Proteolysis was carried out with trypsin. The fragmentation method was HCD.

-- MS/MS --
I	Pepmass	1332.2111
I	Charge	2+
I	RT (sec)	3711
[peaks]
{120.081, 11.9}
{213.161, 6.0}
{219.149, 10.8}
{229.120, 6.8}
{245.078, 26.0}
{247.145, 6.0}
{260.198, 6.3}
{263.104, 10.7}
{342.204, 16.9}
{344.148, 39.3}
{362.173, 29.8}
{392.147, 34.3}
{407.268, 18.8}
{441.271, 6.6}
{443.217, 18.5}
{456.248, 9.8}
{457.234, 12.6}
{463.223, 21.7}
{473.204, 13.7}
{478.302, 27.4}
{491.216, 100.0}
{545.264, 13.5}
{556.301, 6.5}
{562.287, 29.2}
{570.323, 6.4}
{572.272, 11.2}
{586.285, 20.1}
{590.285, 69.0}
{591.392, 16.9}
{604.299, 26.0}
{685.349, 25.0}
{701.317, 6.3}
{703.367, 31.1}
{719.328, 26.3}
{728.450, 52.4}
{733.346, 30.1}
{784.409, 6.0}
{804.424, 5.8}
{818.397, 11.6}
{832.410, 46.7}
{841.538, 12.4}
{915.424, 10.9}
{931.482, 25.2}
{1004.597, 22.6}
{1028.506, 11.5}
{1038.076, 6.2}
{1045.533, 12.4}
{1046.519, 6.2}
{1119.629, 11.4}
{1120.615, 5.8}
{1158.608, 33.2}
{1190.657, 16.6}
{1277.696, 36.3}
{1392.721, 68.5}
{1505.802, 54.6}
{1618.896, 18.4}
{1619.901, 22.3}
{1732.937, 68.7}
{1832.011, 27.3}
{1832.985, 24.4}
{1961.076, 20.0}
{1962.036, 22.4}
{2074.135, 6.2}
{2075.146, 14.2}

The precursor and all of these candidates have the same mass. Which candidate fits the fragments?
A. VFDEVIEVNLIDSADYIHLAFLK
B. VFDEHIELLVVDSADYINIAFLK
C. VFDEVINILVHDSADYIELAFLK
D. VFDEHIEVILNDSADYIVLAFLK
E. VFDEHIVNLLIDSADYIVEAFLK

A, i.e. VFDEVIEVNLIDSADYIHLAFLK. A count of matched b and y ions gives 25 for A, 9 for B, 11 for C, 7 for D and 6 for E.

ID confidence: 99%
Marked peaks:
m/z 491.216: b(4)
m/z 590.285: b(5)
m/z 1732.937: y(15)
m/z 1392.721: y(12)
m/z 1505.802: y(13)
m/z 728.450: y(6)
m/z 832.410: b(7)
m/z 344.148: int. DEV
m/z 1277.696: y(11)
m/z 392.147: int. FDE
m/z 1158.608: b(10)
m/z 703.367: b(6)
m/z 362.173: b(3)
m/z 562.287: a(5)
m/z 478.302: y(4)
m/z 1832.011: y(16)
m/z 245.078: int. DE
m/z 931.482: b(8)
m/z 685.349: b(6)-H2O
m/z 1004.597: y(8)
m/z 1619.901: y(14) isotope
m/z 463.223: a(4)
m/z 407.268: y(3)
m/z 1618.896: y(14)
m/z 591.392: y(5)
m/z 342.204: int. EVI
m/z 1190.657: y(10)
m/z 2075.146: y(18) isotope
m/z 473.204: b(4)-H2O
m/z 457.234: int. DEVI
m/z 1045.533: b(9)
m/z 841.538: y(7)
m/z 120.081: immonium F
m/z 1028.506: b(9)-NH3
m/z 1119.629: y(9)
m/z 572.272: b(5)-H2O
m/z 219.149: a(2)
m/z 263.104: int. FD
m/z 456.248: int. IEVN
m/z 229.120: int. EV
m/z 441.271: int. VIEV
m/z 260.198: y(2)
m/z 2074.135: y(18)
m/z 247.145: b(2)
m/z 213.161: int. VI